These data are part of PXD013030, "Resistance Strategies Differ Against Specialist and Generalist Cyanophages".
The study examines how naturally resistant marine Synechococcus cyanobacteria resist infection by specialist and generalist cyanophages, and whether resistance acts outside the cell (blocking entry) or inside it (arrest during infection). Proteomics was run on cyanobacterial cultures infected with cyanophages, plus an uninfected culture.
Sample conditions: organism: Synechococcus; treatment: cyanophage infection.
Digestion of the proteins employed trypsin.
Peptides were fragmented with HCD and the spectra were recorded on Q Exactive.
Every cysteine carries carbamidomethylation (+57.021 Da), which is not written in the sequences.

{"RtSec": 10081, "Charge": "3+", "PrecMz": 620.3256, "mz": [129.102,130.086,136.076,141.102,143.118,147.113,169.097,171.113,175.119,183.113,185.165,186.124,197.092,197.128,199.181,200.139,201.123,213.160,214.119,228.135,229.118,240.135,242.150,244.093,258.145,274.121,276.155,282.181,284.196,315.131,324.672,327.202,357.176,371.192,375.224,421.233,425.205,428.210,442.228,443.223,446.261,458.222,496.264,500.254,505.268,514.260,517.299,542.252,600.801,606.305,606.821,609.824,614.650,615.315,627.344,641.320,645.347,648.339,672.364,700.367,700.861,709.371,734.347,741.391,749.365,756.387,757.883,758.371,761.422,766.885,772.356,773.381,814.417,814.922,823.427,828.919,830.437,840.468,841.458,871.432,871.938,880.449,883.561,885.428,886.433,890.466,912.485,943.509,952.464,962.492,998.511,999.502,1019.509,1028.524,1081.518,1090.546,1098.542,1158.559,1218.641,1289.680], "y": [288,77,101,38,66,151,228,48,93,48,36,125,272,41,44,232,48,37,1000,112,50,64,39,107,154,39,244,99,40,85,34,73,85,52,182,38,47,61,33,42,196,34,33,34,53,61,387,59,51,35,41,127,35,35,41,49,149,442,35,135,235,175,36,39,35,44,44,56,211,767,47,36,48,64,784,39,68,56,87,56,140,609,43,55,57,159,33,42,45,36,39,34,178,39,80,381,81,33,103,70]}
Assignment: VNIDQAKAEELMAAVEK - 0.99
Formula: C79H135N21O28S
Precursor error: +2.3 ppm
Intensity explained: 79%
Bond coverage: 16 of 16
Measured neutral mass: 1857.955 Da
Order not shown by the fragments: none
Ions assigned:
m/z 129.102: y1-H2O
m/z 130.086: y1-NH3
m/z 143.118: int. AV-CO
m/z 147.113: y1
m/z 171.113: int. AV
m/z 186.124: a2
m/z 197.092: b2-NH3
m/z 200.139: int. AK
m/z 201.123: int. ID-CO
m/z 214.119: b2
m/z 228.135: int. NI
m/z 229.118: int. ID
m/z 242.150: int. AAV
m/z 244.093: int. DQ
m/z 258.145: y2-H2O
m/z 274.121: int. MAA
m/z 276.155: y2
m/z 315.131: int. DQA
m/z 324.672: y6++
m/z 327.202: b3
m/z 357.176: int. IDQ
m/z 371.192: int. AAVE
m/z 375.224: y3
m/z 425.205: b4-NH3
m/z 442.228: b4
m/z 443.223: int. DQAK
m/z 446.261: y4
m/z 458.222: int. KAEE
m/z 517.299: y5
m/z 609.824: y11++
m/z 614.650: p-NH3+++
m/z 641.320: b6
m/z 645.347: y12++
m/z 648.339: y6
m/z 700.367: y13-H2O++
m/z 700.861: y13-NH3++
m/z 709.371: y13++
m/z 757.883: y14-H2O++
m/z 758.371: y14-NH3++
m/z 761.422: y7
m/z 766.885: y14++
m/z 814.417: y15-H2O++
m/z 814.922: y15-NH3++
m/z 823.427: y15++
m/z 871.938: y16-NH3++
m/z 880.449: y16++
m/z 890.466: y8
m/z 1019.509: y9
m/z 1081.518: b10-NH3
m/z 1090.546: y10
m/z 1098.542: b10
m/z 1218.641: y11
m/z 1289.680: y12